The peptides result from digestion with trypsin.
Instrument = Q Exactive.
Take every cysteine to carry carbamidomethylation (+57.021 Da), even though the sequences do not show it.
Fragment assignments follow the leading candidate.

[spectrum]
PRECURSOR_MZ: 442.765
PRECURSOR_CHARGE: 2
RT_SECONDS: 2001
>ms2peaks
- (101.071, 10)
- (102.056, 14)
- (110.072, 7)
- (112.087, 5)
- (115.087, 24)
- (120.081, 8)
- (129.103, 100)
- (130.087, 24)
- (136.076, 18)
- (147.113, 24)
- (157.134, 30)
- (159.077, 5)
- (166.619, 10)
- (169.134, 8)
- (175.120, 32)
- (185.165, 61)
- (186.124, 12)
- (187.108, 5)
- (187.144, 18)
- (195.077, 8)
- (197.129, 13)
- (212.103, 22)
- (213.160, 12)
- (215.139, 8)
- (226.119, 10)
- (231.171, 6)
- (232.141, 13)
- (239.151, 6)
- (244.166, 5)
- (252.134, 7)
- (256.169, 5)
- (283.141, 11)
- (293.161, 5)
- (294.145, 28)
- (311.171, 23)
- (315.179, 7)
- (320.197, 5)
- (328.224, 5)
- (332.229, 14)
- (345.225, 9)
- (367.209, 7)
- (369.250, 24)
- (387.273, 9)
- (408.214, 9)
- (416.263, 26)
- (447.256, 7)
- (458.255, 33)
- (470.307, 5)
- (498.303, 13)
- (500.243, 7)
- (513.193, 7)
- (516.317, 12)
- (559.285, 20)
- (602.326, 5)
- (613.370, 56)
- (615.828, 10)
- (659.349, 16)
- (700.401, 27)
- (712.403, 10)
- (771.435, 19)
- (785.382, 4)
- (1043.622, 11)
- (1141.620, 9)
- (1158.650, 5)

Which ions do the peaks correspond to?
102.06: E immonium, 112.09: R-NH3 immonium, 157.13: a2, 175.12: y1, 244.17: a3, 387.27: y3, 498.30: y4-H2O, 516.32: y4, 613.37: y5, 700.40: y6, 771.44: y7

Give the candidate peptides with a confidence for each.
LASPEVIR (near certain, 99%)
Likely also present: IVPQGDDVRIEVDGKK, 4+, precursor 442.75. Ions: 147.11: y1, 213.16: b2, 332.23: y3, 447.26: y4, 1043.62: y9, 1158.65: y10